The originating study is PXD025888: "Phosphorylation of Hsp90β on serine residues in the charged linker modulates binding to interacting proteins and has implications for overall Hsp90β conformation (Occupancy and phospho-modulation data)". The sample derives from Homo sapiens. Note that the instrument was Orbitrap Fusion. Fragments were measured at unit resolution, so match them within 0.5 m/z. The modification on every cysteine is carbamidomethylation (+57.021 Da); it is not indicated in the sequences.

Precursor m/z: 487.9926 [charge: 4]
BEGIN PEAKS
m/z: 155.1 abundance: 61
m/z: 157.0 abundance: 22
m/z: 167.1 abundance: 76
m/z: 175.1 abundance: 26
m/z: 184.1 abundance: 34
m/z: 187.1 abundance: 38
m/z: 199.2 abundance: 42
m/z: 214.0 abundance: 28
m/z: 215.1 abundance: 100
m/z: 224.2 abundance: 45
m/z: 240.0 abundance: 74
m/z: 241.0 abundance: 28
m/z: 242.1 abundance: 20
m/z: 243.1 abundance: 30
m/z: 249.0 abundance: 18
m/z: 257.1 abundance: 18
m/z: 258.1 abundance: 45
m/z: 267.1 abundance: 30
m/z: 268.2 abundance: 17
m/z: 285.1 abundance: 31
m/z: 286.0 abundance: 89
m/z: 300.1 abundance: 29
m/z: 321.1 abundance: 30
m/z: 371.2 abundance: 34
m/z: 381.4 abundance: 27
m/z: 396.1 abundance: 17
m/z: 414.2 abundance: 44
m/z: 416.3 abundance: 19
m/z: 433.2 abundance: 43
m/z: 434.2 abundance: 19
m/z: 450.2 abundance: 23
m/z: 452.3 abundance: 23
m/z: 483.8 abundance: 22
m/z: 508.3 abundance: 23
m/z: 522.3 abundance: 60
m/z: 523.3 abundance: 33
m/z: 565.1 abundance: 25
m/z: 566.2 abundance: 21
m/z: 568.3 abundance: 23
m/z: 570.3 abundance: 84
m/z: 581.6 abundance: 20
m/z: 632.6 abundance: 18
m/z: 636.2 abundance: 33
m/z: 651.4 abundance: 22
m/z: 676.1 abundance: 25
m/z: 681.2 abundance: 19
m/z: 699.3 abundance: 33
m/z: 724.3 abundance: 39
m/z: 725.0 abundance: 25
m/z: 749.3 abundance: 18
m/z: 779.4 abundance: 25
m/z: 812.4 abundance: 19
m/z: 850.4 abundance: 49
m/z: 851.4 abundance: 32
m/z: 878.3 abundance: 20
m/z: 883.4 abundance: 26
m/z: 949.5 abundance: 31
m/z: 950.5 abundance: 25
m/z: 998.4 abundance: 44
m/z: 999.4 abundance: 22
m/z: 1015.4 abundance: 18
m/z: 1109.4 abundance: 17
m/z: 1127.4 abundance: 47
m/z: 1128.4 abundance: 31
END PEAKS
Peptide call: LEQMPSK(+8.01)EDAIEHFMK(+8.01)
Assignment confidence: almost certain
PTMs: a heavy SILAC label on K7 and a heavy SILAC label on K16; Calculated monoisotopic mass: 1947.9405 Da; Explained intensity: 36%; Species: Homo sapiens; Precursor neutral mass: 1947.941 Da; Order taken from the database: L1-E2
Peak labels:
BEGIN PEAKS
m/z: 155.1 abundance: 61 assignment: y1
m/z: 157.0 abundance: 22 assignment: none
m/z: 167.1 abundance: 76 assignment: none
m/z: 175.1 abundance: 26 assignment: none
m/z: 184.1 abundance: 34 assignment: none
m/z: 187.1 abundance: 38 assignment: none
m/z: 199.2 abundance: 42 assignment: none
m/z: 214.0 abundance: 28 assignment: none
m/z: 215.1 abundance: 100 assignment: a2
m/z: 224.2 abundance: 45 assignment: none
m/z: 240.0 abundance: 74 assignment: none
m/z: 241.0 abundance: 28 assignment: none
m/z: 242.1 abundance: 20 assignment: none
m/z: 243.1 abundance: 30 assignment: b2
m/z: 249.0 abundance: 18 assignment: none
m/z: 257.1 abundance: 18 assignment: none
m/z: 258.1 abundance: 45 assignment: none
m/z: 267.1 abundance: 30 assignment: none
m/z: 268.2 abundance: 17 assignment: none
m/z: 285.1 abundance: 31 assignment: none
m/z: 286.0 abundance: 89 assignment: y2
m/z: 300.1 abundance: 29 assignment: none
m/z: 321.1 abundance: 30 assignment: none
m/z: 371.2 abundance: 34 assignment: b3
m/z: 381.4 abundance: 27 assignment: none
m/z: 396.1 abundance: 17 assignment: none
m/z: 414.2 abundance: 44 assignment: none
m/z: 416.3 abundance: 19 assignment: none
m/z: 433.2 abundance: 43 assignment: y3
m/z: 434.2 abundance: 19 assignment: none
m/z: 450.2 abundance: 23 assignment: none
m/z: 452.3 abundance: 23 assignment: none
m/z: 483.8 abundance: 22 assignment: none
m/z: 508.3 abundance: 23 assignment: none
m/z: 522.3 abundance: 60 assignment: none
m/z: 523.3 abundance: 33 assignment: none
m/z: 565.1 abundance: 25 assignment: none
m/z: 566.2 abundance: 21 assignment: none
m/z: 568.3 abundance: 23 assignment: none
m/z: 570.3 abundance: 84 assignment: y4
m/z: 581.6 abundance: 20 assignment: none
m/z: 632.6 abundance: 18 assignment: y10^2
m/z: 636.2 abundance: 33 assignment: none
m/z: 651.4 abundance: 22 assignment: none
m/z: 676.1 abundance: 25 assignment: y11^2
m/z: 681.2 abundance: 19 assignment: y5-18 or b12-18^2
m/z: 699.3 abundance: 33 assignment: y5
m/z: 724.3 abundance: 39 assignment: y12^2
m/z: 725.0 abundance: 25 assignment: none
m/z: 749.3 abundance: 18 assignment: none
m/z: 779.4 abundance: 25 assignment: none
m/z: 812.4 abundance: 19 assignment: y6
m/z: 850.4 abundance: 49 assignment: none
m/z: 851.4 abundance: 32 assignment: none
m/z: 878.3 abundance: 20 assignment: none
m/z: 883.4 abundance: 26 assignment: y7
m/z: 949.5 abundance: 31 assignment: none
m/z: 950.5 abundance: 25 assignment: none
m/z: 998.4 abundance: 44 assignment: y8
m/z: 999.4 abundance: 22 assignment: y8 isotope
m/z: 1015.4 abundance: 18 assignment: none
m/z: 1109.4 abundance: 17 assignment: none
m/z: 1127.4 abundance: 47 assignment: y9
m/z: 1128.4 abundance: 31 assignment: y9 isotope
END PEAKS